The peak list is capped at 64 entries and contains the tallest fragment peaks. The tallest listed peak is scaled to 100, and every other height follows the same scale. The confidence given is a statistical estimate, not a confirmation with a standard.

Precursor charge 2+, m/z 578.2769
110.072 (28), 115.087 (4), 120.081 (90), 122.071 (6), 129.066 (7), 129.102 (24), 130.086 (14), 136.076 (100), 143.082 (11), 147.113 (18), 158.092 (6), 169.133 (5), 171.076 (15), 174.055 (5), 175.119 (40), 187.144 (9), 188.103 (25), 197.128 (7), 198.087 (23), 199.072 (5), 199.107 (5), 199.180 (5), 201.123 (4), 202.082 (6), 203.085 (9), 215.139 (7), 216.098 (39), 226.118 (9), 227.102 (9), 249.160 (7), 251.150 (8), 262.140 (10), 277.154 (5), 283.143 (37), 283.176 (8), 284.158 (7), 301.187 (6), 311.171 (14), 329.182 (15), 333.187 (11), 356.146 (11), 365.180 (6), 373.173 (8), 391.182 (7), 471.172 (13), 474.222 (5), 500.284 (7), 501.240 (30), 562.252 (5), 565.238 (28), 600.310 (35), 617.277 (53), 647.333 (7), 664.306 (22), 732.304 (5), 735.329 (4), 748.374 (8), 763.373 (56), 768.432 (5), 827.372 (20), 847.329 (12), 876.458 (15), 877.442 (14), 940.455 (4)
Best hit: NTLYVGAM(ox)DR
Confidence in the match: 0.99
Modified residues: oxidation on M8 | Chemical formula: C48H78N14O17S | Error: +0.2 ppm | Intensity explained: 46% | Bond coverage: 5 of 9
Ions assigned:
110.072 28 n/a
115.087 4 n/a
120.081 90 n/a
122.071 6 n/a
129.066 7 n/a
129.102 24 n/a
130.086 14 n/a
136.076 100 Y immonium
143.082 11 n/a
147.113 18 n/a
158.092 6 y1-NH3
169.133 5 n/a
171.076 15 n/a
174.055 5 n/a
175.119 40 y1
187.144 9 n/a
188.103 25 a2
197.128 7 n/a
198.087 23 b2-H2O
199.072 5 b2-NH3
199.107 5 n/a
199.180 5 n/a
201.123 4 n/a
202.082 6 n/a
203.085 9 n/a
215.139 7 n/a
216.098 39 b2
226.118 9 n/a
227.102 9 n/a
249.160 7 n/a
251.150 8 n/a
262.140 10 n/a
277.154 5 n/a
283.143 37 n/a
283.176 8 n/a
284.158 7 n/a
301.187 6 a3
311.171 14 b3-H2O
329.182 15 b3
333.187 11 n/a
356.146 11 n/a
365.180 6 n/a
373.173 8 n/a
391.182 7 n/a
471.172 13 n/a
474.222 5 n/a
500.284 7 n/a
501.240 30 y5-CH4SO
562.252 5 n/a
565.238 28 y5
600.310 35 y6-CH4SO
617.277 53 n/a
647.333 7 n/a
664.306 22 y6
732.304 5 n/a
735.329 4 n/a
748.374 8 n/a
763.373 56 y7-CH4SO
768.432 5 n/a
827.372 20 y7
847.329 12 n/a
876.458 15 y8-CH4SO
877.442 14 n/a
940.455 4 y8

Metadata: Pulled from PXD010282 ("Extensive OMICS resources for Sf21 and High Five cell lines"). Species in the dataset: Spodoptera frugiperda and Trichoplusia ni. Recorded for this sample: strain: Sf21; material: cells; extract: tryptic peptides, high pH reversed-phase prefractionated; method: MaxQuant Andromeda peak list, HCD FTMS. Protease: trypsin. Peaks come from MaxQuant's processed lists, in which most multiply charged fragments are given as 1+.